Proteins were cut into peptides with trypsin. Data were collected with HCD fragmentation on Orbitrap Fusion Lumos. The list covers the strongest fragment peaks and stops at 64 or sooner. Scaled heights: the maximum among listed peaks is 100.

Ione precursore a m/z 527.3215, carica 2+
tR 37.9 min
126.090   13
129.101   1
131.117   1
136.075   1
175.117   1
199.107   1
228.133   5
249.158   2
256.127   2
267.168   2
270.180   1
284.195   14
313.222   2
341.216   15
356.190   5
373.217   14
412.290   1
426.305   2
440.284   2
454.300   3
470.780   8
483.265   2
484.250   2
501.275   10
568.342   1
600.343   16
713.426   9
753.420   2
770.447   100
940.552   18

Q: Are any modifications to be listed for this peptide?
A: Modified: yes (acetylation on K2).

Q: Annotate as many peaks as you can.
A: y1 +R at 175.12; y3 +PT at 373.22; y4 +Q at 501.28; y5 +V at 600.34; y6 +L at 713.43; y7 +G at 770.45; y8 +K(+42.01) at 940.55; y8^2 at 470.78; b2 +IK(+42.01) at 284.20; b3 +G at 341.22; b4 +L at 454.30; y3-NH3 at 356.19; y4-H2O at 483.27; y4-NH3 at 484.25; y7-NH3 at 753.42; b2-NH3 at 267.17; a3 at 313.22; a4 at 426.31; internal-PT at 199.11; internal-K(+42.01)G at 228.13; internal-GLV at 270.18; internal-K(+42.01)GLV at 440.28; imm K(ac)-NH3 at 126.09

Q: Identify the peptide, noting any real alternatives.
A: IK(+42.01)GLVQPTR
Posterior probability: 90%